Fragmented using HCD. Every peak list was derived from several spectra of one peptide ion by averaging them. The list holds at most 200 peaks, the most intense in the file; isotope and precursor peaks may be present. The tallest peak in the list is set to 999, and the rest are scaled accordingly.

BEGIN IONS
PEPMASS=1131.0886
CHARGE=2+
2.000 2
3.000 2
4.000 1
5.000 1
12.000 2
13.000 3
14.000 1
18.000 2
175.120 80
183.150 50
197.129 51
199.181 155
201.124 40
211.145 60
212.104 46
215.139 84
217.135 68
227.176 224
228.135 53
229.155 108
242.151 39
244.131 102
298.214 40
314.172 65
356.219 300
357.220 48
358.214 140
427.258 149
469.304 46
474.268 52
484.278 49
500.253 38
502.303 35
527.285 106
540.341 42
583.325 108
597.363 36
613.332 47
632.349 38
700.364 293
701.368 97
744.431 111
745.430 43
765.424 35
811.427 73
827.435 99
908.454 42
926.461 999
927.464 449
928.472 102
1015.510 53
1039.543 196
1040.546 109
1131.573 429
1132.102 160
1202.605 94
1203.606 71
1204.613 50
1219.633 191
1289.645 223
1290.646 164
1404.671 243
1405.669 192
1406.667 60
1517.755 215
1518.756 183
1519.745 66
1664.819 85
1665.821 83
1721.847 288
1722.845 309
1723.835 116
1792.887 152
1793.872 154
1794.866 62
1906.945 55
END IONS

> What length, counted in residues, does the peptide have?
Residues: 20.

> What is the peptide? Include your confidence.
ILELAGFLDSYIPEPERAID 0.99

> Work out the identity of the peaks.
183.150  IP-CO internal
199.181  a(2)
211.145  IP internal
227.176  b(2)
242.151  LAG internal
314.172  ELA internal
356.219  b(3)
357.220  b(3) isotope
427.258  LELA internal
469.304  b(4)
474.268  y(4)
540.341  b(5)
597.363  b(6)
700.364  y(6)
701.368  y(6) isotope
744.431  b(7)
745.430  b(7) isotope
908.454  y(8)-H2O
926.461  y(8)
927.464  y(8) isotope
928.472  y(8) 2nd isotope
1039.543  y(9)
1040.546  y(9) isotope
1202.605  y(10)
1203.606  y(10) isotope
1204.613  y(10) 2nd isotope
1289.645  y(11)
1290.646  y(11) isotope
1404.671  y(12)
1405.669  y(12) isotope
1406.667  y(12) 2nd isotope
1517.755  y(13)
1518.756  y(13) isotope
1519.745  y(13) 2nd isotope
1664.819  y(14)
1665.821  y(14) isotope
1721.847  y(15)
1722.845  y(15) isotope
1723.835  y(15) 2nd isotope
1792.887  y(16)
1793.872  y(16) isotope
1794.866  y(16) 2nd isotope

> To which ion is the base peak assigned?
m/z 926.461 is y(8): the last 8 residues (PEPERAID), charge 1+.

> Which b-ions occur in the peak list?
b2, b3, b4, b5, b6 and b7.

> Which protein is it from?
Elongation factor Tu 2 (tufB, P0CE48), residues 189 to 208; the same sequence is also encoded elsewhere (other genes: 1).